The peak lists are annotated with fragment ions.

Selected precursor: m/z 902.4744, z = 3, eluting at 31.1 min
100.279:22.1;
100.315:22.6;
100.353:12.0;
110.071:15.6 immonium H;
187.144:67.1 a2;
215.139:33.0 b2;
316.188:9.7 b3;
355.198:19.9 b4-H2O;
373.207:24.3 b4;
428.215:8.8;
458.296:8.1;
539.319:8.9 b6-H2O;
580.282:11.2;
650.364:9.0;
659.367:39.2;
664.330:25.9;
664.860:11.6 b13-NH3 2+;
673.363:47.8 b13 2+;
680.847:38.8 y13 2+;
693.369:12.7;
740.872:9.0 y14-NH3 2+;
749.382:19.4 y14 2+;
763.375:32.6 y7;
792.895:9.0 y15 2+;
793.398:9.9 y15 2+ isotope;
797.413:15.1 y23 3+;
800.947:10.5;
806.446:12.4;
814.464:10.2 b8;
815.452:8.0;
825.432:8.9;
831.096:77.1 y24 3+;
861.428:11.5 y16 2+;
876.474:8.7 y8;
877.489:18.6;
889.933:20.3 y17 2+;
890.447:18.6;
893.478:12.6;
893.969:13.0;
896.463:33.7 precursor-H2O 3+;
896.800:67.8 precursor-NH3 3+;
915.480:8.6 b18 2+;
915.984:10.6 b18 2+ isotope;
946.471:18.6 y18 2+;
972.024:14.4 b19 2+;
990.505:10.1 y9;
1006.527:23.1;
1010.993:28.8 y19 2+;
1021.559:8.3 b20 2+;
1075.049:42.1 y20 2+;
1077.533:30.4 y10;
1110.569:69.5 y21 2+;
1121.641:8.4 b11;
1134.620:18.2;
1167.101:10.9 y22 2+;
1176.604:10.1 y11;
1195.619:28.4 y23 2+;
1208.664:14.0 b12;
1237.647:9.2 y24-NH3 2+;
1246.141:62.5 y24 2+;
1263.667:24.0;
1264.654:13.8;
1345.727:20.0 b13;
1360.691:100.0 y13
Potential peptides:
1) TITGIAKEIGHSHPSVSNIVGEMTAR (confidence 0.99)
Modifications: none
Chemical formula: C115H193N35O38S
Calculated mass: 2704.3966 Da
Cleavages seen: 18 of 25
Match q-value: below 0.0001
Species: Akkermansia muciniphila
Neutral mass: 2704.401 Da
Order not shown by the fragments: T1-I2, P14-S15, G21-R26
Apparently also in the isolation window: AGALDLEKEAILQNYR [z=2] - 428.215 [b5], 580.282 [y4], 693.369 [y5], 877.489 [y7], 1006.527 [y8], 1134.620 [y9], 1263.667 [y10]

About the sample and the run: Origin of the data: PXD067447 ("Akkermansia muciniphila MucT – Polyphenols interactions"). Source organism: Akkermansia muciniphila ATCC BAA-835. Protease: trypsin. Which instrument and fragmentation? Orbitrap Exploris 480 and HCD.